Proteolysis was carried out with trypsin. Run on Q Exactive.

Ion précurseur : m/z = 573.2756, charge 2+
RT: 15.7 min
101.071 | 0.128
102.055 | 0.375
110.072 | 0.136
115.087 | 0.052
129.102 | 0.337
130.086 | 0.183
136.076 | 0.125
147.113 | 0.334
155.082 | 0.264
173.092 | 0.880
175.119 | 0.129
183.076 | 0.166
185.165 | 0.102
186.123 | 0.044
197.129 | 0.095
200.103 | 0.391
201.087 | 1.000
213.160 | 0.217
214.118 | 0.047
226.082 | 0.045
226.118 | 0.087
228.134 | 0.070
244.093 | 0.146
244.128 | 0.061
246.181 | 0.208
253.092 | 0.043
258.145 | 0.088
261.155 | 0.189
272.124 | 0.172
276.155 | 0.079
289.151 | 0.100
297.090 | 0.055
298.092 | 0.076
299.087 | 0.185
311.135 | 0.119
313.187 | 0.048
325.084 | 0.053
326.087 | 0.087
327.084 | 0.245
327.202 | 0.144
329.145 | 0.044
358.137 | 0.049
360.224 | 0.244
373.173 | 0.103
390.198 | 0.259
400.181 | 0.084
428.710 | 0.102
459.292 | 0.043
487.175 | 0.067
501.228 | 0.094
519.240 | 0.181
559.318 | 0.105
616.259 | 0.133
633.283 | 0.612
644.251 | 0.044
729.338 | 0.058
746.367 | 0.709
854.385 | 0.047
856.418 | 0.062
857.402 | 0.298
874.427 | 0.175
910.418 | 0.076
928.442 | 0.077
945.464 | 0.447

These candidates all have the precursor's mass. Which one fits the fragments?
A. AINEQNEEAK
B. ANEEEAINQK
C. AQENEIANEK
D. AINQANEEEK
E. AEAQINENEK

The answer is E. Number of matched b and y ions: 1 for A, 2 for B, 5 for C, 2 for D and 11 for E.

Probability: 99%
Peak labels: imm Q (101.071) | imm E (102.055) | y1-H2O (129.102) | y1-NH3 (130.086) | y1 (147.113) | a2 (173.092) | b2-H2O (183.076) | int AQ (200.103) | b2 (201.087) | int NE-H2O (226.082) | int IN (228.134) | int NE (244.093) | a3 (244.128) | y2-H2O (258.145) | b3 (272.124) | y2 (276.155) | int EAQ-H2O (311.135) | int AQI (313.187) | int EAQ (329.145) | int NEN (358.137) | y3-NH3 (373.173) | y3 (390.198) | b4 (400.181) | y7-H2O^2 (428.710) | int NENE (487.175) | y4-H2O (501.228) | y4 (519.240) | y5-NH3 (616.259) | y5 (633.283) | y6-NH3 (729.338) | y6 (746.367) | y7-H2O (856.418) | y7-NH3 (857.402) | y7 (874.427) | y8-NH3 (928.442) | y8 (945.464)